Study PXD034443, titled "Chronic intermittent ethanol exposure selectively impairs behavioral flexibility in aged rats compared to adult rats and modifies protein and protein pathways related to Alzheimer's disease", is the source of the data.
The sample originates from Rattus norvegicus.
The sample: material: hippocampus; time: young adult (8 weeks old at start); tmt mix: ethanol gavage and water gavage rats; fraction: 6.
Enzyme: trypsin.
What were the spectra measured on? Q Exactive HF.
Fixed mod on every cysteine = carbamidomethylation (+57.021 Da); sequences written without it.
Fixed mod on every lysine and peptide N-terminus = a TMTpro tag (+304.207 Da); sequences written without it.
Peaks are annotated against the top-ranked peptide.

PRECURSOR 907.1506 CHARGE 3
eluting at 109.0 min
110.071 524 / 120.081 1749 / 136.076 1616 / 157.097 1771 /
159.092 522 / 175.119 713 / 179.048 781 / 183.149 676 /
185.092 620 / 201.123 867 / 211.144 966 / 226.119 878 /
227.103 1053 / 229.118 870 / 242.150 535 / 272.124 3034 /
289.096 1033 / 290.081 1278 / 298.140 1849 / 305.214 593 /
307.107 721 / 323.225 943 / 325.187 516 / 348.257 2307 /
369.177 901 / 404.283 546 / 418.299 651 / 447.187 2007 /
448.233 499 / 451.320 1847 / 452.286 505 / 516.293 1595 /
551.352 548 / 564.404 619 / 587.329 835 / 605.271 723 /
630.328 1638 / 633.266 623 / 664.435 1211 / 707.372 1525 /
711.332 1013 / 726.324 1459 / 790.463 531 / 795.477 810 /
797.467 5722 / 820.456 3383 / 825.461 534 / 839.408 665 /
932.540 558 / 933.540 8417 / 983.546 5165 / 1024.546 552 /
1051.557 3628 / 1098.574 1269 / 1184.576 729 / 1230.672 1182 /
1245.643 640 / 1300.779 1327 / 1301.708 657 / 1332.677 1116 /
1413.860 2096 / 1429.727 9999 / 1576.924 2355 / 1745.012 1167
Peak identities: y1 179.048 | y2 307.107 | y5 630.328 | b1 418.299 | b3 707.372 | b4 820.456 | b5 933.540 | b8 1230.672 | b9 1301.708 | y2-H2O 289.096 | y2-NH3 290.081 | int. EAA 272.124 | int. PEA 298.140 | int. PEAA 369.177 | int. PLLQ 452.286 | Imm-Y 136.076 | intact tag 305.214
Best match: ICELLPEAAINDVYLAPLLQC (highly likely)
Mods: only the fixed ones
Molecular formula: C116[13C]7H200N26[15N]2O36S2
Precursor error: +0.1 ppm
Intensity explained: 30%
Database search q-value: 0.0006